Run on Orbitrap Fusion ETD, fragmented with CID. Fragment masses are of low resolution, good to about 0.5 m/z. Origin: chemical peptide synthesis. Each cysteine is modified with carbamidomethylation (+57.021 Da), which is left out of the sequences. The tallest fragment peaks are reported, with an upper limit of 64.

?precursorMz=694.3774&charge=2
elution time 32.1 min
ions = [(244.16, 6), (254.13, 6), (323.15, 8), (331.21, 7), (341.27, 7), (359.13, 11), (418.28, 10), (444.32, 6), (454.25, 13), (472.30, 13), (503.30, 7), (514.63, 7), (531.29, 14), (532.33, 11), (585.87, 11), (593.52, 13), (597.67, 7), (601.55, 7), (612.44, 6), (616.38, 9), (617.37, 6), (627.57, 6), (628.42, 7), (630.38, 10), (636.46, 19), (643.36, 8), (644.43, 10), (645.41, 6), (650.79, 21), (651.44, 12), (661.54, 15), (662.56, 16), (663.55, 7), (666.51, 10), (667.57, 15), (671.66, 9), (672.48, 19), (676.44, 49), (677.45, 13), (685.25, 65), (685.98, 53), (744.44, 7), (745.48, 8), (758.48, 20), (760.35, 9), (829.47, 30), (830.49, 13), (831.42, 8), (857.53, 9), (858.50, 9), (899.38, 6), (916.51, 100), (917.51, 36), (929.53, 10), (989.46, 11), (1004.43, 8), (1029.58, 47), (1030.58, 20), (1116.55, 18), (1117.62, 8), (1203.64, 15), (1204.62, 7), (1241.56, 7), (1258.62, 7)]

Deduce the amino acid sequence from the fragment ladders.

The precursor ion (m/z 694.3774, charge 2+) has a neutral mass of 1386.740 Da.

From the C-terminus, the y series, with water plus one proton (19.018) as its origin:
y? 331.21: +312.19 = possibly R + R
y? 418.28: +87.07 = S
y? 531.29: +113.01 = L/I
y? 644.43: +113.14 = L/I
y? 758.48: +114.05 = N
y? 829.47: +70.99 = A
y? 916.51: +87.04 = S
y? 1029.58: +113.07 = L/I
y? 1116.55: +86.97 = S
y? 1203.64: +87.09 = S
From the last y ion to the whole peptide (MH+): 184.11 = perhaps A + L/I, or P + S (order unknown)

b ions in order from the N-terminus, measured from a proton (1.007):
b? 359.13: +358.12 = a stretch of undetermined residues
b? 472.30: +113.17 = L/I
b? 630.38: +158.08 = perhaps A + S, or G + T (order unknown)
b? 744.44: +114.06 = N
b? 857.53: +113.09 = L/I
b? 1241.56: +384.03 = a stretch of undetermined residues
Mass difference, last b ion to MH+ minus H2O: 128.18 = K/Q

Across the two ladders, b 1241.56 to the complement of y 331.21: 184.02 = perhaps A + L/I, or P + S (order unknown)

That gives [gap 184.11]SSLSANLLS[gap 184.02](K/Q); these steps do not settle the rest. Read L as L or I.

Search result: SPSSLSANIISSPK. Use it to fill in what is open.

184.11 = SP (calculated 184.085)
184.02 = SP (calculated 184.085)
Peptide mass: 1386.735 Da (calculated).

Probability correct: 0.99
Annotated peaks:
- y9, 916.51
- precursor-H2O^2, 685.25
- y10, 1029.58
- y9 isotope, 917.51
- y8, 829.47
- y13^2, 650.79
- y10 isotope, 1030.58
- y7, 758.48
- y11, 1116.55
- y12, 1203.64
- y5, 531.29
- b5-H2O, 454.25
- b5, 472.30
- y8 isotope, 830.49
- b4, 359.13
- b7, 630.38
- y4, 418.28
- y6, 644.43
- b9, 857.53
- y11 isotope, 1117.62
- b4-H2O, 341.27
- b8, 744.44
- b13, 1241.56
- y12 isotope, 1204.62
- y3, 331.21
- a5, 444.32
- b3-H2O, 254.13
- y9-NH3, 899.38